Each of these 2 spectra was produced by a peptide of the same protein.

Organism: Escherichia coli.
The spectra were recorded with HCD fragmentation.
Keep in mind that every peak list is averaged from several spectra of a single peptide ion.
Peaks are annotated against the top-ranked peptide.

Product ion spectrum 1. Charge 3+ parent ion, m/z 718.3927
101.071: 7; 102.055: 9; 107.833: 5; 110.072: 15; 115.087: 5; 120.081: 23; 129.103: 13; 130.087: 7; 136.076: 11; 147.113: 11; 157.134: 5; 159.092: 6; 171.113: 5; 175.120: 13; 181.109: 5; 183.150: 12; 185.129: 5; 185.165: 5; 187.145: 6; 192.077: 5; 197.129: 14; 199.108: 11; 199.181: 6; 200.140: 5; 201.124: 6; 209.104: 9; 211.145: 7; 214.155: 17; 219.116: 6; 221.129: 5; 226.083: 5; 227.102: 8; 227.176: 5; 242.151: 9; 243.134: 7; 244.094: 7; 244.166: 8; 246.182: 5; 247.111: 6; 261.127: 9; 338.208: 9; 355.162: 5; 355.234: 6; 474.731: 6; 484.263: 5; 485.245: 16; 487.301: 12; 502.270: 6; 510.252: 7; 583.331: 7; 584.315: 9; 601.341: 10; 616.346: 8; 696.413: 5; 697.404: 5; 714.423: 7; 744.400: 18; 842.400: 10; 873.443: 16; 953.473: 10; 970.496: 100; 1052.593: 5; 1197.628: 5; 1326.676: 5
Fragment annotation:
- a1+, 101.071
- E immonium, 102.055
- y1-H2O+, 129.103
- y1-NH3+, 130.087
- y1+, 147.113
- int(IP-CO), 183.150
- int(PE-CO), 199.108
- int(LL-CO), 199.181
- int(IP), 211.145
- a2+, 214.155
- int(M(ox)V-CO), 219.116
- int(EN-H2O), 226.083
- int(PE), 227.102
- int(LL), 227.176
- b2+, 242.151
- int(LE), 243.134
- int(EN), 244.094
- y2+, 244.166
- int(M(ox)V), 247.111
- int(LM(ox)), 261.127
- b3-NH3+, 338.208
- int(PEQ), 355.162
- b3+, 355.234
- b4-H2O+, 484.263
- b4-NH3+, 485.245
- y4+, 487.301
- b4+, 502.270
- b5-H2O+, 583.331
- b5-NH3+, 584.315
- b5+, 601.341
- y5+, 616.346
- b6-H2O+, 696.413
- b6-NH3+, 697.404
- b6+, 714.423
- y6+, 744.400
- y7+, 873.443
- y8-NH3+, 953.473
- y8+, 970.496
- b9-H2O+, 1052.593
- y10+, 1197.628
- y11+, 1326.676
Peptide call: QLLM(ox)VLLENIPEQESRPK
Confidence: 99%

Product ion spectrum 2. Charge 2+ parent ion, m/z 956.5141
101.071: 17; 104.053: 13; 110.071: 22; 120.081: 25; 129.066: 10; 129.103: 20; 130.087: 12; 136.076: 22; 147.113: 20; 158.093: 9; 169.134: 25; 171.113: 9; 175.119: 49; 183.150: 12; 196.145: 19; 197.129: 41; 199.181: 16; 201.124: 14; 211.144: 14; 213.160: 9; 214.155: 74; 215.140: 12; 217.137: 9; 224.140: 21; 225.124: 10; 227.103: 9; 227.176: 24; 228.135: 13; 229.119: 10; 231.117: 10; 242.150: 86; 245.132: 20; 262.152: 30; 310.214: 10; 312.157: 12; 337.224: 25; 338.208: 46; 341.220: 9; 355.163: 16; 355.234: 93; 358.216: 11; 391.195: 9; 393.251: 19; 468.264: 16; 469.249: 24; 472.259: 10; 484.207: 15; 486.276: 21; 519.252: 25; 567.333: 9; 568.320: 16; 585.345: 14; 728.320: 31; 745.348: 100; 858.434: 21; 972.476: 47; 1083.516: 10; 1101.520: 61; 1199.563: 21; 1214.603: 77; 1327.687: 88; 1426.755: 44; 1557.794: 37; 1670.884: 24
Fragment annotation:
- a1+, 101.071
- M immonium, 104.053
- y1-NH3+, 158.093
- y1+, 175.119
- int(IP-CO), 183.150
- int(LL-CO), 199.181
- int(IP), 211.144
- int(VL), 213.160
- a2+, 214.155
- int(LM-CO), 217.137
- b2-H2O+, 224.140
- b2-NH3+, 225.124
- int(PE), 227.103
- int(LL), 227.176
- int(NI), 228.135
- int(MV), 231.117
- b2+, 242.150
- int(LM), 245.132
- y2+, 262.152
- b3-H2O+, 337.224
- b3-NH3+, 338.208
- int(PEQ), 355.163
- b3+, 355.234
- int(LLM), 358.216
- y3+, 391.195
- b4-H2O+, 468.264
- b4-NH3+, 469.249
- int(PEQE), 484.207
- b4+, 486.276
- y4+, 519.252
- b5-H2O+, 567.333
- b5-NH3+, 568.320
- b5+, 585.345
- y6-NH3+, 728.320
- y6+, 745.348
- y7+, 858.434
- y8+, 972.476
- y9-H2O+, 1083.516
- y9+, 1101.520
- y10+, 1214.603
- y11+, 1327.687
- y12+, 1426.755
- y13+, 1557.794
- y14+, 1670.884
Peptide call: QLLMVLLENIPEQESR
Confidence: 99%

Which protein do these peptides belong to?
Protein phosphatase CheZ (cheZ, P0A9H9).

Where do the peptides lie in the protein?
QLLMVLLENIPEQESR (162-177), QLLMVLLENIPEQESRPK (162-179).

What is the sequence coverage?
Together they cover 18 out of 214 residues (8%).